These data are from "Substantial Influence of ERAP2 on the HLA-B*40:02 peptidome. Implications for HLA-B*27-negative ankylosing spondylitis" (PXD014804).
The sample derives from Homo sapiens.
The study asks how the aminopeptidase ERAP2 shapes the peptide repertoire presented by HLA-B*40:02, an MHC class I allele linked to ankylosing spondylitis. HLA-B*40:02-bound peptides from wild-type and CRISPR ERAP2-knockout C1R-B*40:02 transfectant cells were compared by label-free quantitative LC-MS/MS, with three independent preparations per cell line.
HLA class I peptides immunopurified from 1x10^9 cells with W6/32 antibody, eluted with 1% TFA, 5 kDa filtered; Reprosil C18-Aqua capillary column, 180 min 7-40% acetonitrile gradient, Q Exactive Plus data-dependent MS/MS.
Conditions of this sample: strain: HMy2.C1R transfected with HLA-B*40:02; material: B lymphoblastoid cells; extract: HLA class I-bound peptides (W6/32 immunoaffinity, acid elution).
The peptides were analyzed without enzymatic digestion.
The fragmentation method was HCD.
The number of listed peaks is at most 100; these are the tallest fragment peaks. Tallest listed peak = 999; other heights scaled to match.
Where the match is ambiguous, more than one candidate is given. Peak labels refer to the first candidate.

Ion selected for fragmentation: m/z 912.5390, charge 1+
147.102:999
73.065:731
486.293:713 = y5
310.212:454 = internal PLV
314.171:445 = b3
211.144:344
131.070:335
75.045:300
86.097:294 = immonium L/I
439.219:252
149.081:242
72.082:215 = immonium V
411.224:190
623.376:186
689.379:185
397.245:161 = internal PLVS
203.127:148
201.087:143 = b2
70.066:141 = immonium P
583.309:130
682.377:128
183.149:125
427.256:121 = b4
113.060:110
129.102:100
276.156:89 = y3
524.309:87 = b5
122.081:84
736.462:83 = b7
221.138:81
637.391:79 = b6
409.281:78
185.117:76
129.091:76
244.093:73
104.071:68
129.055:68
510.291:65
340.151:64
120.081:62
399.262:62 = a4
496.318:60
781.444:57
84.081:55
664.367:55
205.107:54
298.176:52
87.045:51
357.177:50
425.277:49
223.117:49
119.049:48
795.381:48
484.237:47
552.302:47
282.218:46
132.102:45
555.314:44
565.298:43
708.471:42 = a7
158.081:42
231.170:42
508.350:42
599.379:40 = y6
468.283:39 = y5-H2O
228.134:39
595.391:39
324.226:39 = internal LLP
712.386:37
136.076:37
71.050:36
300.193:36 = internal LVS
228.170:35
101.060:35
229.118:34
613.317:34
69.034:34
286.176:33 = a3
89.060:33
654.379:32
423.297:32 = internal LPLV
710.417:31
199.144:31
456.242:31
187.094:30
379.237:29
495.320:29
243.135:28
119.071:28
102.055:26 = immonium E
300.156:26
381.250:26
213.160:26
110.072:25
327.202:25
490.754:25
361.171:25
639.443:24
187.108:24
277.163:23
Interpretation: AELLPLVSA
Conf.: very high, 99%
PTMs: none
Theoretical neutral mass: 911.5328 Da
Precursor error: -1.2 ppm
Intensity explained: 32%
Bond coverage: 6 of 8
Protein match: Tubulin epsilon and delta complex protein 2 (TEDC2, Q7L2K0)
Neutral mass: 911.532 Da
Residues whose order the peaks leave open: A1-E2, S8-A9